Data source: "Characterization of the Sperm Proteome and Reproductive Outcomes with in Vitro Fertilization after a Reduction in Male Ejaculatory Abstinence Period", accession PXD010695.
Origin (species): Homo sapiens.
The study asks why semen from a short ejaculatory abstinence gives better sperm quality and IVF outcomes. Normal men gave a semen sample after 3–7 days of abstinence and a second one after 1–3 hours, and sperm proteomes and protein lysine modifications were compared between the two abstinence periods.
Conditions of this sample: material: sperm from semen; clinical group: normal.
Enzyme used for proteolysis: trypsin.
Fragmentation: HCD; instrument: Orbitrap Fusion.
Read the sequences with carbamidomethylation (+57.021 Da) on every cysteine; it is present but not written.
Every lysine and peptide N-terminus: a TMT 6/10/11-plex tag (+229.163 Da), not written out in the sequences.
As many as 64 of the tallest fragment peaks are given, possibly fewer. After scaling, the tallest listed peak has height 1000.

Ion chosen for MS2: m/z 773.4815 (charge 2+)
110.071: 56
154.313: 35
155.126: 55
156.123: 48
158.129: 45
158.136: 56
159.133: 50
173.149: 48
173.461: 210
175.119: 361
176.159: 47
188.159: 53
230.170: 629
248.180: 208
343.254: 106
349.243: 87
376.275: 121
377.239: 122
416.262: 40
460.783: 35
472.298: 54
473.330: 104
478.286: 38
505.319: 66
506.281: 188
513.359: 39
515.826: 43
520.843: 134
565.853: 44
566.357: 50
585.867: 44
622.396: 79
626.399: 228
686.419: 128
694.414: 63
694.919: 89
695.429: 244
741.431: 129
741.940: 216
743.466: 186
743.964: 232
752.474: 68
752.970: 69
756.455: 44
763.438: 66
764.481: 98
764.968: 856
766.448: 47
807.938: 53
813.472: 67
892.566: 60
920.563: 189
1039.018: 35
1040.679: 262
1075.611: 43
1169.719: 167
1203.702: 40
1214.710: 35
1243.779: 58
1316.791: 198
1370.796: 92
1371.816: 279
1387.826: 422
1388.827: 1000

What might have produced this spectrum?
FEGKPLLQR
Est. probability: 99%
Could also be: n/a

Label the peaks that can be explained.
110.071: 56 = unknown
154.313: 35 = unknown
155.126: 55 = unknown
156.123: 48 = unknown
158.129: 45 = unknown
158.136: 56 = unknown
159.133: 50 = unknown
173.149: 48 = unknown
173.461: 210 = unknown
175.119: 361 = y1
176.159: 47 = unknown
188.159: 53 = unknown
230.170: 629 = whole tag
248.180: 208 = unknown
343.254: 106 = unknown
349.243: 87 = a1
376.275: 121 = unknown
377.239: 122 = b1
416.262: 40 = y3
460.783: 35 = b4(2+)
472.298: 54 = unknown
473.330: 104 = unknown
478.286: 38 = a2
505.319: 66 = unknown
506.281: 188 = b2
513.359: 39 = unknown
515.826: 43 = unknown
520.843: 134 = y7(2+)
565.853: 44 = b6(2+)
566.357: 50 = b6(2+)+i
585.867: 44 = unknown
622.396: 79 = b7(2+)
626.399: 228 = y5
686.419: 128 = b8(2+)
694.414: 63 = unknown
694.919: 89 = unknown
695.429: 244 = unknown
741.431: 129 = unknown
741.940: 216 = unknown
743.466: 186 = unknown
743.964: 232 = unknown
752.474: 68 = unknown
752.970: 69 = unknown
756.455: 44 = unknown
763.438: 66 = unknown
764.481: 98 = parent-H2O(2+)
764.968: 856 = parent-NH3(2+)
766.448: 47 = unknown
807.938: 53 = unknown
813.472: 67 = unknown
892.566: 60 = a4
920.563: 189 = b4
1039.018: 35 = unknown
1040.679: 262 = y7
1075.611: 43 = unknown
1169.719: 167 = y8
1203.702: 40 = unknown
1214.710: 35 = unknown
1243.779: 58 = b7
1316.791: 198 = unknown
1370.796: 92 = unknown
1371.816: 279 = unknown
1387.826: 422 = unknown
1388.827: 1000 = unknown

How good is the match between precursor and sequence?
Theory gives m/z 773.4795; the error is then +2.6 ppm.

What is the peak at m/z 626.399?
The peak at m/z 626.399 comes from y5, that is, the last 5 residues (PLLQR), charge 1+.

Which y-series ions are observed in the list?
y1, y3, y5, y7 and y8.

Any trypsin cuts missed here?
No, none.